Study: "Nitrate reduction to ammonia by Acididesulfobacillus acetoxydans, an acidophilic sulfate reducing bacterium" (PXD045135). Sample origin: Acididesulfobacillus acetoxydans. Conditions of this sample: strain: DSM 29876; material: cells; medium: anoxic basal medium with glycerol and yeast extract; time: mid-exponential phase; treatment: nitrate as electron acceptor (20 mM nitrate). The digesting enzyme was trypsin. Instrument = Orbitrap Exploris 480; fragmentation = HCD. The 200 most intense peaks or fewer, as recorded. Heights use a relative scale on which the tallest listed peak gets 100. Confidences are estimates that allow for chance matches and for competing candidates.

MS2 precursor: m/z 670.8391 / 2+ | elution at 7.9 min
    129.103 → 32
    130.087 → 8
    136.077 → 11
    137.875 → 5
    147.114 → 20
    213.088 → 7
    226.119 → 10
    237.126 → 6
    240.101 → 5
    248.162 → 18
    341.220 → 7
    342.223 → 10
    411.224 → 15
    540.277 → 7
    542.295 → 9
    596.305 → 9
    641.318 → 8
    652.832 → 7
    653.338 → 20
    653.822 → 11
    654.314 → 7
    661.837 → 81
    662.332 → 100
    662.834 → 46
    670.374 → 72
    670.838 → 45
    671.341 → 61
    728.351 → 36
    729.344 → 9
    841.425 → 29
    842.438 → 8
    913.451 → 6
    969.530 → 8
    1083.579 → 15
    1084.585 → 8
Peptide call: QENKLSTEYTK
Confidence in the match: near certain, 99%
Modifications: none
Formula: C57H93N15O22
Calculated monoisotopic mass: 1339.6620 Da
Mass error: +1.3 ppm
Matched intensity: 75%
Measured neutral mass: 1339.664 Da
Annotated peaks: 129.103 is y1-H2O; 130.087 is y1-NH3; 136.077 is immonium Y; 147.114 is y1; 240.101 is b2-H2O; 248.162 is y2; 411.224 is y3; 540.277 is y4; 542.295 is y9^2; 596.305 is b5-NH3; 641.318 is y5; 661.837 is prec-H2O^2; 662.332 is prec-NH3^2; 662.834 is prec-NH3^2+i; 670.838 is prec^2; 671.341 is prec^2+i; 728.351 is y6; 841.425 is y7; 969.530 is y8; 1083.579 is y9; 1084.585 is y9+i